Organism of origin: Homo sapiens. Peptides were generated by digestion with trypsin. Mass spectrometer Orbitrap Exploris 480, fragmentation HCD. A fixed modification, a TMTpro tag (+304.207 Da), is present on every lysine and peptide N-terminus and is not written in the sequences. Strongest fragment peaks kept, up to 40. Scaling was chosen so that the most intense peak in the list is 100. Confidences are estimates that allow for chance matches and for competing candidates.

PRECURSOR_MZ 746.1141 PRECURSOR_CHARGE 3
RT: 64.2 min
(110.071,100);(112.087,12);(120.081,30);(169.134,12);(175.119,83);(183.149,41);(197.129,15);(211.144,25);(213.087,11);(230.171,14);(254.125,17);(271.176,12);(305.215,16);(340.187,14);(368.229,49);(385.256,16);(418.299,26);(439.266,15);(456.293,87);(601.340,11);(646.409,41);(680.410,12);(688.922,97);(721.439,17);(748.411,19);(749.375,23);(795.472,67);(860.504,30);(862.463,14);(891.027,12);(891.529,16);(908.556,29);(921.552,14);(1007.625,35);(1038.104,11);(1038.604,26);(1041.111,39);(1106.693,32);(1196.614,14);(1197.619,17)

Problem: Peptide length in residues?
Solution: Length: 17 residues.

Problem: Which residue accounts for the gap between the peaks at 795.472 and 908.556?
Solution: The gap equals 113.084 and corresponds to leucine or isoleucine (L/I), which has a residue mass of 113.084.

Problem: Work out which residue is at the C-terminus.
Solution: Arginine (R)

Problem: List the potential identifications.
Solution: LLDVDNRVVLPIEAPIR (prob. 99%)

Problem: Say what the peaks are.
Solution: imm R-NH3 = 112.087, y1 = 175.119, LP-CO internal = 183.149, LP internal = 211.144, y2-NH3 = 271.176, whole tag = 305.215, PIE internal = 340.187, y3-NH3 = 368.229, y3 = 385.256, b1 = 418.299, y4-NH3 = 439.266, y4 = 456.293, b3 = 646.409, y6-H2O = 680.410, y12++ = 688.922, b10++ = 721.439, y7 = 795.472, b5 = 860.504, b13++ = 891.027, y8-NH3 = 891.529, y8 = 908.556, y9 = 1007.625, y10 = 1106.693